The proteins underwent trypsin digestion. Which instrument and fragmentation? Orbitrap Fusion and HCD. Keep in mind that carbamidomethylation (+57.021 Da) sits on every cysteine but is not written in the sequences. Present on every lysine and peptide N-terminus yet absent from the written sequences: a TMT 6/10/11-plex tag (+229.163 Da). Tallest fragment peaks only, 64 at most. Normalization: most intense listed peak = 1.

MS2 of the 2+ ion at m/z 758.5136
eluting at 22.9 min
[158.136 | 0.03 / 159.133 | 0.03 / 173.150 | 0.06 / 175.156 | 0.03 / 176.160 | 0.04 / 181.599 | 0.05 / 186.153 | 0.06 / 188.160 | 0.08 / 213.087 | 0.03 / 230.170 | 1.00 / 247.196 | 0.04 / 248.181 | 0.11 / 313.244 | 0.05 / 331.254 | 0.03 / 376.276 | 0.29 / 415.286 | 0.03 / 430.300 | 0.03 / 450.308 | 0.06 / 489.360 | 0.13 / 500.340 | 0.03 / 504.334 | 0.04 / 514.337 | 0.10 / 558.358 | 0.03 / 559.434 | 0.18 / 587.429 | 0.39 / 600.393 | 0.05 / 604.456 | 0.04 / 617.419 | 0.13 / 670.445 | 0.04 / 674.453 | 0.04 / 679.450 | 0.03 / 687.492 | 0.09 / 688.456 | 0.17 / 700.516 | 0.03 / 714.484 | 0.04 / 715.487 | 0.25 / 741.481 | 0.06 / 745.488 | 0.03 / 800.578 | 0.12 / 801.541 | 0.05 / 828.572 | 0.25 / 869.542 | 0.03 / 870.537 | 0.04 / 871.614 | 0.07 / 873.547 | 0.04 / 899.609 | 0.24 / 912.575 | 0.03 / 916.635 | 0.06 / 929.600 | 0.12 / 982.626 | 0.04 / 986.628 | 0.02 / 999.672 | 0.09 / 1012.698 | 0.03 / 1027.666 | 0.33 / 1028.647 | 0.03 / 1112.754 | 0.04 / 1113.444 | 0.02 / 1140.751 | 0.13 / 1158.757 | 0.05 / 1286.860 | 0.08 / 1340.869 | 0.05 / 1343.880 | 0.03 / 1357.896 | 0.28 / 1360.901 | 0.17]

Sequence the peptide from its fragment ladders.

Precursor neutral mass is 1515.013 Da (m/z 758.5136, charge state 2+).

y series, read from the C-terminus, starting from water plus a proton (19.018):
y1 376.276: +357.258 = K(+229.16)
y2 489.360: +113.084 = L/I
y3 617.419: +128.059 = Q
y4 688.456: +71.037 = A
y5 801.541: +113.085 = L/I
y6 929.600: +128.059 = Q
From the last y ion to the intact peptide (MH+): 586.42 = K(+229.16) with the terminal +229.16

Starting from a proton (1.007), the b series reads from the N-terminus:
b1 587.429: +586.422 = K(+229.16) with the terminal +229.16
b2 715.487: +128.058 = Q
b3 828.572: +113.085 = L/I
b4 899.609: +71.037 = A
b5 1027.666: +128.057 = Q
b6 1140.751: +113.085 = L/I
Remaining mass between the last b ion and MH+ - H2O: 357.26 = K(+229.16)

The peptide matched here is KQLAQIK; its mass is calculated as 1515.012 Da. Note that the steps do not separate L from I.

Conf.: 98%
Peaks accounted for:
230.170,cleaved tag
376.276,y(1)
450.308,b(4)++
489.360,y(2)
514.337,b(5)++
559.434,a(1)
587.429,b(1)
600.393,y(3)-NH3
617.419,y(3)
670.445,y(4)-H2O
687.492,a(2)
688.456,y(4)
715.487,b(2)
800.578,a(3)
801.541,y(5)
828.572,b(3)
871.614,a(4)
899.609,b(4)
912.575,y(6)-NH3
929.600,y(6)
999.672,a(5)
1027.666,b(5)
1112.754,a(6)
1140.751,b(6)